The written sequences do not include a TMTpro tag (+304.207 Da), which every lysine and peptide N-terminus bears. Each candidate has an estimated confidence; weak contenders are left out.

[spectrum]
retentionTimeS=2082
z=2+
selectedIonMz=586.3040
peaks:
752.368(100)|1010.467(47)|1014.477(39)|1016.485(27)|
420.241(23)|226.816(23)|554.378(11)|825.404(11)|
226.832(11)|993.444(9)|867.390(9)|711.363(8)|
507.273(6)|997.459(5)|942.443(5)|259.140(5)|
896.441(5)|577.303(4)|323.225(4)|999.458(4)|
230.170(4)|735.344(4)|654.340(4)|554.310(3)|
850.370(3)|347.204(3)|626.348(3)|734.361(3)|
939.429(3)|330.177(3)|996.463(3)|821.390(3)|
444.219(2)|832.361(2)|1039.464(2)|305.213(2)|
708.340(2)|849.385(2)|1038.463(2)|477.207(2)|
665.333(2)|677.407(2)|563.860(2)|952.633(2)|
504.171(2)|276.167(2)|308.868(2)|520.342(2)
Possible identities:
  N[Deamidated]SFGNATR (99%)
Molecular formula: C43[13C]7H79N13[15N]2O17; Monoisotopic mass: 1170.5954 Da; Explained intensity: 44%; From protein: Uncharacterized protein (Bd1797, Q6MM47); Species: Bdellovibrio bacteriovorus; Neutral mass: 1170.593 Da; Residues whose order the peaks leave open: T7-R8
Fragment ions: 752.368 y7; 420.241 b1; 825.404 b5; 711.363 b4; 507.273 b2; 259.140 y2-17; 896.441 b6; 577.303 precursor-18^2; 735.344 y7-17; 654.340 b3; 347.204 y3; 626.348 a3; 734.361 y7-18; 330.177 y3-17; 444.219 y4-17; 305.213 intact tag; 665.333 y6; 276.167 y2

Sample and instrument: The protein sample was treated with trypsin for digestion. MS instrument: Orbitrap Fusion Lumos.